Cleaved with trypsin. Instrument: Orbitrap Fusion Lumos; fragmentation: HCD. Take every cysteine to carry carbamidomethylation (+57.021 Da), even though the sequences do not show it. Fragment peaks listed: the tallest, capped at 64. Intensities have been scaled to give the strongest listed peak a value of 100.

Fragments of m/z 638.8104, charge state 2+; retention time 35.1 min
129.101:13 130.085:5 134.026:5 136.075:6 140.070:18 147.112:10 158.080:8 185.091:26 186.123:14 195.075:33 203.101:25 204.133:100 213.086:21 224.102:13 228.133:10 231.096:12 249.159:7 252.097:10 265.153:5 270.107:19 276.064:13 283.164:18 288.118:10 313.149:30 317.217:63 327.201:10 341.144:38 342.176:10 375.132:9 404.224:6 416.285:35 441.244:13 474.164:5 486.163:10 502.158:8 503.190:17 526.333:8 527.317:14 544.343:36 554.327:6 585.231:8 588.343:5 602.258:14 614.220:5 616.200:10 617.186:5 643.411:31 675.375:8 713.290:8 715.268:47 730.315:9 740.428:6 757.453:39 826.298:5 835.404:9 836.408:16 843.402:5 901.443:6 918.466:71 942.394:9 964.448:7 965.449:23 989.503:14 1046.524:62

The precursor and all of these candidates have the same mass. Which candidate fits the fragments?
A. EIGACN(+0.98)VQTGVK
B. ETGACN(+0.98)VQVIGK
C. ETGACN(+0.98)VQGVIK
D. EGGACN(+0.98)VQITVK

Option B, ETGACN(+0.98)VQVIGK.

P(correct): 0.99
Peak annotations:
- y2, 204.13
- y8, 918.47
- y3, 317.22
- y10, 1046.52
- b7-H2O, 715.27
- b4-H2O, 341.14
- y5, 544.34
- y4, 416.29
- y6, 643.41
- a2, 203.10
- b2-H2O, 213.09
- b3-H2O, 270.11
- internal-CN(+0.98)VQ, 503.19
- y5-NH3, 527.32
- y9, 989.50
- y2-H2O, 186.12
- y1-H2O, 129.10
- internal-CN(+0.98), 276.06
- b2, 231.10
- y1, 147.11
- b6-H2O, 616.20
- internal-VQV, 327.20
- internal-VQ, 228.13
- b3, 288.12
- internal-CN(+0.98)V, 375.13
- b9-H2O, 942.39
- y8-NH3, 901.44
- y1-NH3, 130.09
- b6-NH3, 617.19